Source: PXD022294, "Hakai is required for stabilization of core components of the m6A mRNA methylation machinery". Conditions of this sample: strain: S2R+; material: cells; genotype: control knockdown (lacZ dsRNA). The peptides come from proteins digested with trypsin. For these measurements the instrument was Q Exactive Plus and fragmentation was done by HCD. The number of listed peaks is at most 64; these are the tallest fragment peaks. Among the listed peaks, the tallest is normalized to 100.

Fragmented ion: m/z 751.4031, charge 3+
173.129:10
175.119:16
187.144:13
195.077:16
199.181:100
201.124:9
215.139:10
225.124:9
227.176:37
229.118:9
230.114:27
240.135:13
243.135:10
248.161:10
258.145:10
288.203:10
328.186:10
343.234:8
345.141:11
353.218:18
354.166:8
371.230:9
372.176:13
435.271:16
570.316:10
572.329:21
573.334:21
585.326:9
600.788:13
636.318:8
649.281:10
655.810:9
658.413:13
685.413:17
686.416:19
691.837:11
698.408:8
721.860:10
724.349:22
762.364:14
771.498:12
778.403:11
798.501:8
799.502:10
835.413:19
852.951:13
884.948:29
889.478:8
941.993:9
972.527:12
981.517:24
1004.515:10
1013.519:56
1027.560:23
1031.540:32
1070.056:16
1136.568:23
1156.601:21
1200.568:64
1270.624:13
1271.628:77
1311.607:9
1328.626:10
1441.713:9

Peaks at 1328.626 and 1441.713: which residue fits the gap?
The two peaks differ by 113.087; this matches leucine or isoleucine (L/I), residue mass 113.084.

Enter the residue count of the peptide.
20 residues.

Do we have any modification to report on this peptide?
Affirmative: oxidation on M15.

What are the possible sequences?
IIGSIVDLLQPSHQM[Oxidation]LNETK - secure

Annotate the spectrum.
mz,ion
248.161,y2
1200.568,y10
600.788,y10++
1328.626,y11
1441.713,y12
835.413,y14++
884.948,y15++
1013.519,y18++
1070.056,y19++
227.176,b2
371.230,b4
698.408,b7
1136.568,y10-CH4SO
1311.607,y11-NH3
655.810,y11-H2O++
852.951,y15-CH4SO++
981.517,y18-CH4SO++
1004.515,y18-H2O++
353.218,b4-H2O
199.181,a2
343.234,a4
240.135,int. IGS-H2O
258.145,int. IGS
328.186,int. IVD
Likely co-fragmented peptide: TQDEC[Nethylmaleimide]ILHFLR (2+, m/z 750.37): y1 175.119, b2 230.114, y2 288.203, b3 345.141, y3 435.271, y4 572.329, y5 685.413, y6 798.501, y9 1270.624